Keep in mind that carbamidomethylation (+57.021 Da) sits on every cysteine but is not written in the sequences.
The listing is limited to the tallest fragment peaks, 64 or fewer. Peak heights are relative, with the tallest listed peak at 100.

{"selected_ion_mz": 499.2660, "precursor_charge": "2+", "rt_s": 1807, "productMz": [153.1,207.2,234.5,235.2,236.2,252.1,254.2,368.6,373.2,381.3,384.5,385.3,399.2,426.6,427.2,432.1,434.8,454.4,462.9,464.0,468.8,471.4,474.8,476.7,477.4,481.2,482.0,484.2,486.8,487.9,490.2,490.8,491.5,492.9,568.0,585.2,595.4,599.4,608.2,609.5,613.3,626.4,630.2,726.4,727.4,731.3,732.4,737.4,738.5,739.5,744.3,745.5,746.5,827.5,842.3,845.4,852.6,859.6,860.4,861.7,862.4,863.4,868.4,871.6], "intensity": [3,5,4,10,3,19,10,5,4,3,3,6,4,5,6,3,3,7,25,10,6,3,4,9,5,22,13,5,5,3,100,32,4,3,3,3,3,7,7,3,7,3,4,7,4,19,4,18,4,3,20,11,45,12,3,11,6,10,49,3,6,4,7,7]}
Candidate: HNFTIMTK(+6.02) [0.99]
Modified residues: a heavy SILAC label on K8
Precursor error: +1.6 ppm
Matched intensity: 48%
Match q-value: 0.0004
Order taken from the database: T4-I5
Identified fragments:
y1: 153.1
y2: 254.2
y3: 385.3
y5: 599.4
y6: 746.5
y7: 860.4
b2: 252.1
b3: 399.2
b5: 613.3
b6: 744.3
b7: 845.4
b2-NH3: 235.2
b6-H2O: 726.4
b7-H2O: 827.5
parent-H2O^2: 490.2

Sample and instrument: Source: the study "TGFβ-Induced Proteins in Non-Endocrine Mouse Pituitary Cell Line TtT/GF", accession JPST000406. Organism of origin: Mus musculus. Digestion protease: trypsin. Instrument | LTQ Orbitrap. Expect fragment mass errors of up to 0.5 m/z.